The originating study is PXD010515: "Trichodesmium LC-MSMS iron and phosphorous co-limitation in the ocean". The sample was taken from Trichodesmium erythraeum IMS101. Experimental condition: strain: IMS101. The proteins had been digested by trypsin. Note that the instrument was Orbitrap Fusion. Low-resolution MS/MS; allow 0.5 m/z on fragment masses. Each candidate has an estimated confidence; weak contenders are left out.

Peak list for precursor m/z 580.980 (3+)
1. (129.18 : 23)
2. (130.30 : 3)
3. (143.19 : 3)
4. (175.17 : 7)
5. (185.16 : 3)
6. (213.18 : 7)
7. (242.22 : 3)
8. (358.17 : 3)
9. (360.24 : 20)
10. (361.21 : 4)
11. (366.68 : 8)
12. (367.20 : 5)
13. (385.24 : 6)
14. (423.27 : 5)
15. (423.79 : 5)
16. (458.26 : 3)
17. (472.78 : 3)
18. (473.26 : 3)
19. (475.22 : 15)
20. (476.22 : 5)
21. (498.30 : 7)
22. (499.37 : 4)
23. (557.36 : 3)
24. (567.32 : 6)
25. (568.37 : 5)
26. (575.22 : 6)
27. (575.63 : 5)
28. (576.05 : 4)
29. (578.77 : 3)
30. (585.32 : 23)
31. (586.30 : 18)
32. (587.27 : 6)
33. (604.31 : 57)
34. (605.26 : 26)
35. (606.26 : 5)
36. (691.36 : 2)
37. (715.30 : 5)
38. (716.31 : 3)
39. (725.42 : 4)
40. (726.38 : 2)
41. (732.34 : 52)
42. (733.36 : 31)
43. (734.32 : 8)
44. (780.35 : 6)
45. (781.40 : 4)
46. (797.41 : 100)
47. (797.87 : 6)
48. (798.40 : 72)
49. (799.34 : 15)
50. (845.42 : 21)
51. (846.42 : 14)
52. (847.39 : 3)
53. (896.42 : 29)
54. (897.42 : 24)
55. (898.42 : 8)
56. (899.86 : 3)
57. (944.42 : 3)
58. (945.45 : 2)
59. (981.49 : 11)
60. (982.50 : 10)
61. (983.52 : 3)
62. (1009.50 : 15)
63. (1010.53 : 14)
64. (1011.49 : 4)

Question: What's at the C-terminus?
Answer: Arginine, symbol R.

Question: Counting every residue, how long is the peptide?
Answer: It has 15 residues.

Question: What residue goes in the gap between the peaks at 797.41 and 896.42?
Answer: Delta = 99.01; match: valine (V) (residue mass 99.07).

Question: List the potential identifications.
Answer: RVEISPDVLKEDANR
Chance of being right: 0.99

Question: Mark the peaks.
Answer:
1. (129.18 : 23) ?
2. (130.30 : 3) ?
3. (143.19 : 3) ?
4. (175.17 : 7) y1
5. (185.16 : 3) ?
6. (213.18 : 7) ?
7. (242.22 : 3) ?
8. (358.17 : 3) ?
9. (360.24 : 20) y3
10. (361.21 : 4) y3 iso1
11. (366.68 : 8) y6^2
12. (367.20 : 5) ?
13. (385.24 : 6) b3
14. (423.27 : 5) ?
15. (423.79 : 5) ?
16. (458.26 : 3) ?
17. (472.78 : 3) y8^2
18. (473.26 : 3) ?
19. (475.22 : 15) y4
20. (476.22 : 5) y4 iso1
21. (498.30 : 7) b4
22. (499.37 : 4) ?
23. (557.36 : 3) a5
24. (567.32 : 6) b5-18
25. (568.37 : 5) ?
26. (575.22 : 6) ?
27. (575.63 : 5) ?
28. (576.05 : 4) ?
29. (578.77 : 3) y10^2
30. (585.32 : 23) b5
31. (586.30 : 18) ?
32. (587.27 : 6) ?
33. (604.31 : 57) y5
34. (605.26 : 26) y5 iso1
35. (606.26 : 5) ?
36. (691.36 : 2) b12^2
37. (715.30 : 5) y6-17
38. (716.31 : 3) y6-17 iso1
39. (725.42 : 4) ?
40. (726.38 : 2) ?
41. (732.34 : 52) y6
42. (733.36 : 31) y6 iso1
43. (734.32 : 8) ?
44. (780.35 : 6) b7-17
45. (781.40 : 4) b7-17 iso1
46. (797.41 : 100) b7
47. (797.87 : 6) ?
48. (798.40 : 72) ?
49. (799.34 : 15) ?
50. (845.42 : 21) y7
51. (846.42 : 14) y7 iso1
52. (847.39 : 3) ?
53. (896.42 : 29) b8
54. (897.42 : 24) ?
55. (898.42 : 8) ?
56. (899.86 : 3) ?
57. (944.42 : 3) y8
58. (945.45 : 2) ?
59. (981.49 : 11) ?
60. (982.50 : 10) ?
61. (983.52 : 3) ?
62. (1009.50 : 15) b9
63. (1010.53 : 14) ?
64. (1011.49 : 4) ?

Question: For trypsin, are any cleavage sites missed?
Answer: After R1 and K10; 2 in total.

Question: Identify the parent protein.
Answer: Nucleoid-associated protein Tery_4027 (Tery_4027, Q10XH9), residues 85 to 99.